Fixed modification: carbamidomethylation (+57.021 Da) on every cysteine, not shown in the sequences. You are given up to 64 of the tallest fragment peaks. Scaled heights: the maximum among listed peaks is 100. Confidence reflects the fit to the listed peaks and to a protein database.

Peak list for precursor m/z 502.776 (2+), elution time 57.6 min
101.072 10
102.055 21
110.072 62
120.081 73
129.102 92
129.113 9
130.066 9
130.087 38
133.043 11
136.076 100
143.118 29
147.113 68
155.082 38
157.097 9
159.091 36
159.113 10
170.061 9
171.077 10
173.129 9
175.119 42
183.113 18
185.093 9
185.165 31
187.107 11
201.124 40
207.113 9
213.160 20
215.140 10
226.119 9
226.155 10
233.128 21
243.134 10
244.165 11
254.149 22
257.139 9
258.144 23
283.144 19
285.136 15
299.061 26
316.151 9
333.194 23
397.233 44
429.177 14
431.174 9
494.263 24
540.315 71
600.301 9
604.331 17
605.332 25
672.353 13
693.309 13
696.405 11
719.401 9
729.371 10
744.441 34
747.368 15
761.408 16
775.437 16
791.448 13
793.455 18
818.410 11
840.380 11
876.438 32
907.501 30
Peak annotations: 129.102 is y1-H2O; 147.113 is y1; 130.087 is y1-NH3; 159.091 is imm(W); 876.438 is y7; 494.263 is p-NH3 2+; 333.194 is y2; 761.408 is y6; 672.353 is b6; 226.119 is b2-H2O
Top hit: KDSDLLWK [high, 99%]
Mods: none; Formula: C46H73N11O14; Bonds covered: 4 of 7; Observed mass: 1003.537 Da; Order not shown by the fragments: S3-L6

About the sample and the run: Digest: trypsin. Fragmentation was carried out by HCD.